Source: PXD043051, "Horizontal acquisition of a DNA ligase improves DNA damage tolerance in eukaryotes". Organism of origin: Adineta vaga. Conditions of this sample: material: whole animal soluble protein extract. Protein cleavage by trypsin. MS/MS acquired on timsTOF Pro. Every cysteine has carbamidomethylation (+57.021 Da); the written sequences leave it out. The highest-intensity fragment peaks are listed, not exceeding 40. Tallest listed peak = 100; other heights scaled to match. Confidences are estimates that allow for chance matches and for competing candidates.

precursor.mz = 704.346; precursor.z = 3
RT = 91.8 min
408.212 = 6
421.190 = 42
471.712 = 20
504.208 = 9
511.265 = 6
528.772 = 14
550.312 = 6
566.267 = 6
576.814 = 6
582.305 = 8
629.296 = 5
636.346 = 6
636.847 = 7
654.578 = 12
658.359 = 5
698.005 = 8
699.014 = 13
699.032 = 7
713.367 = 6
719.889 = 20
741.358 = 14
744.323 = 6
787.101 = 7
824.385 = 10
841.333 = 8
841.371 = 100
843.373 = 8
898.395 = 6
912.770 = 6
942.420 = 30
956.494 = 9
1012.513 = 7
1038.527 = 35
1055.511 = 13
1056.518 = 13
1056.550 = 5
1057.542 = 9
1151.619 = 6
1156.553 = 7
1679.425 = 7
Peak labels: y5 at 629.296, y6 +D at 744.323, y7 +P at 841.371, y7++ at 421.190, y8 +T at 942.420, y8++ at 471.712, y9 +I at 1055.511, y10 +T at 1156.553, b6 at 741.358, b9 +TLT at 1056.550, b9++ at 528.772, b7-H2O at 824.385, b9-H2O at 1038.527, b10-H2O at 1151.619, a6 at 713.367, y9 isotope at 1056.518
Candidate peptides:
* DDLLHFTLTITPDDGFYK	0.90
Molecular formula: C98H143N21O31; Theoretical neutral mass: 2110.0259 Da; Matched intensity: 63%; Bond coverage: 7 of 17; Observed mass: 2110.016 Da